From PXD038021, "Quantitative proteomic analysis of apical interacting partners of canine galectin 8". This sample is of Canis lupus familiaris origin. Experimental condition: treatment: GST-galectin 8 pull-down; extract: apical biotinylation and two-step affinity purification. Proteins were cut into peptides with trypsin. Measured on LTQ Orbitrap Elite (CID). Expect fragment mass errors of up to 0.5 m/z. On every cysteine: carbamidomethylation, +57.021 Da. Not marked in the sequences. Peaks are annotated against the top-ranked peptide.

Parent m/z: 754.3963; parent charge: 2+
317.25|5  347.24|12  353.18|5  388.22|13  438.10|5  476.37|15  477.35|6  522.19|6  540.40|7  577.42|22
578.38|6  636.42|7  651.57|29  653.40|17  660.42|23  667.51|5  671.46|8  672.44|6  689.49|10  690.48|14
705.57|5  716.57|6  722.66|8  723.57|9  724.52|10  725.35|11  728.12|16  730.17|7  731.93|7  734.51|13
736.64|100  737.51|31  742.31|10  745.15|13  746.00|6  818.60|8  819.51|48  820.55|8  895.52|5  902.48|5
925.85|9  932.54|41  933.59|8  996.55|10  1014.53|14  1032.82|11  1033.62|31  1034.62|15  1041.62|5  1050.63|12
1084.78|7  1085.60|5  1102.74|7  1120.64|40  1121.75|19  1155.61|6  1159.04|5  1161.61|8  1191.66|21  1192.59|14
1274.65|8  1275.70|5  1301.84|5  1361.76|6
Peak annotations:
| m/z | ion |
|---|---|
| 317.25 | b3 |
| 347.24 | y3 |
| 388.22 | b4 |
| 476.37 | y4 |
| 477.35 | y4 iso1 |
| 577.42 | y5 |
| 578.38 | y5 iso1 |
| 651.57 | y12-H2O++ |
| 660.42 | y12++ |
| 671.46 | b7-H2O |
| 689.49 | b7 |
| 690.48 | y6 |
| 819.51 | y7 |
| 820.55 | y7 iso1 |
| 932.54 | y8 |
| 933.59 | y8 iso1 |
| 1014.53 | b10-H2O |
| 1033.62 | y9 |
| 1034.62 | y9 iso1 |
| 1102.74 | y10-H2O |
| 1120.64 | y10 |
| 1121.75 | y10 iso1 |
| 1161.61 | b11 |
| 1191.66 | y11 |
| 1192.59 | y11 iso1 |
| 1274.65 | b12 |
| 1275.70 | b12 iso1 |
| 1301.84 | y12-H2O |
| 1361.76 | b13 |
Possible identities:
1. STQASTLELTEISK	99%
Mods: none | Formula: C63H110N16O26 | Theoretical neutral mass: 1506.7777 Da | Mass error: +0.2 ppm | Share of listed intensity explained: 54% | Cleavages seen: 12 of 13 | Precursor neutral mass: 1506.778 Da | Order not fixed by the main ion series: S1-T2